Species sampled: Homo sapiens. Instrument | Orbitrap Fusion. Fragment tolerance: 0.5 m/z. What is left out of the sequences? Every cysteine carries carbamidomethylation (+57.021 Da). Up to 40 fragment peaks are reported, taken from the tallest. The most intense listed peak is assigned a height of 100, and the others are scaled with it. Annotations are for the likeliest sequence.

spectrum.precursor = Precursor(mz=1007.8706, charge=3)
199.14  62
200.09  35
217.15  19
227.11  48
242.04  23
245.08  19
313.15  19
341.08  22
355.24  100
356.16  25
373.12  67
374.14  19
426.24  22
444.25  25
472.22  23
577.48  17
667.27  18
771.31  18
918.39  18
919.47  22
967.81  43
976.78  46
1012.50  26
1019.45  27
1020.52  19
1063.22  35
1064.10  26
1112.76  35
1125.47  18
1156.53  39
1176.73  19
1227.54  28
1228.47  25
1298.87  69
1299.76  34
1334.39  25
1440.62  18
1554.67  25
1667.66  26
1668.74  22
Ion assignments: 771.31 y7, 918.39 y8 +F, 1019.45 y9 +T, 1156.53 y10 +H, 1227.54 y11 +A, 1440.62 y13 +NV, 1554.67 y14 +N, 1667.66 y15 +L, 919.47 y17²⁺ +AV, 1012.50 y19²⁺ +DA, 1063.22 y20²⁺ +T, 1112.76 y21²⁺ +V, 1176.73 y22²⁺ +Q, 1298.87 y24²⁺ +PF, 227.11 b2 +LI, 426.24 b4 +QA, 199.14 a2, 355.24 y3 or b3, 1334.39 y25²⁺ or b25²⁺, 1020.52 y9 isotope, 1228.47 y11 isotope, 1668.74 y15 isotope
Sequence: LIQAPFQVTDAAVLNNVAHTFGLMDTVK(+8.01)
Estimated probability: 99%
PTMs: a heavy SILAC label on K28
Chemical formula: C130[13C]6H217N33[15N]2O40S
Calculated mass: 3020.5885 Da
Intensity explained: 59%
Protein match: Glucocorticoid modulatory element-binding protein 1 (GMEB1, Q9Y692)
Location: 291-318
Measured neutral mass: 3020.590 Da
Residues whose order the peaks leave open: Q3-A4, P5-F6, D10-A11, A12-V13, N16-V17, G22-K28